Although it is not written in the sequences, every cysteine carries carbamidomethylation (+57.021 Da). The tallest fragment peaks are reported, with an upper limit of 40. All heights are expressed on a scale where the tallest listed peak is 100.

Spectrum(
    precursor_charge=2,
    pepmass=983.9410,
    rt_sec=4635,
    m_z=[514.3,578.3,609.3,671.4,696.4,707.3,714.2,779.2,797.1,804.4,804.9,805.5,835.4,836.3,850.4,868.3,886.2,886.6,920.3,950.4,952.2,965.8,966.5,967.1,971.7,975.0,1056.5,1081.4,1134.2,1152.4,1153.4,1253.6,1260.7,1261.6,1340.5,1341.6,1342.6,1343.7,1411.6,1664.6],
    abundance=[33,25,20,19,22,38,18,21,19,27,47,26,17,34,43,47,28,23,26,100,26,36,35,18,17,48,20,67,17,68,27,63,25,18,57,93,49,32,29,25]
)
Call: EILEAASTAMDQEM(+15.99)QQR
Certainty: 99%
Modified residues: oxidation on M14
Formula: C78H131N23O32S2
Calculated monoisotopic mass: 1965.8772 Da
Mass error: -5.0 ppm
Explained intensity: 51%
Cleavages seen: 10 of 16
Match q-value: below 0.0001
Organism: Prymnesium parvum
Annotated peaks: 578.3 -> y4; 609.3 -> b6-H2O; 696.4 -> b7-H2O; 707.3 -> y5; 714.2 -> b7; 835.4 -> y6; 868.3 -> b9-H2O; 950.4 -> y7; 975.0 -> prec-H2O²⁺; 1081.4 -> y8; 1152.4 -> y9; 1153.4 -> y9 isotope; 1253.6 -> y10; 1260.7 -> b12; 1261.6 -> b12 isotope; 1340.5 -> y11; 1411.6 -> y12; 1664.6 -> b15

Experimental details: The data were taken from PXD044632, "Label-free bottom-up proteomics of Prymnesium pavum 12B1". Organism(s): Prymnesium parvum. The sample: strain: 12B1; material: lyophilized cell pellet; extract: tryptic peptides (urea/SDS lysate). Proteins were subjected to digestion with trypsin. The peptide ions were fragmented by CID; the mass spectrometer was Orbitrap Fusion. Fragment tolerance: 0.5 m/z.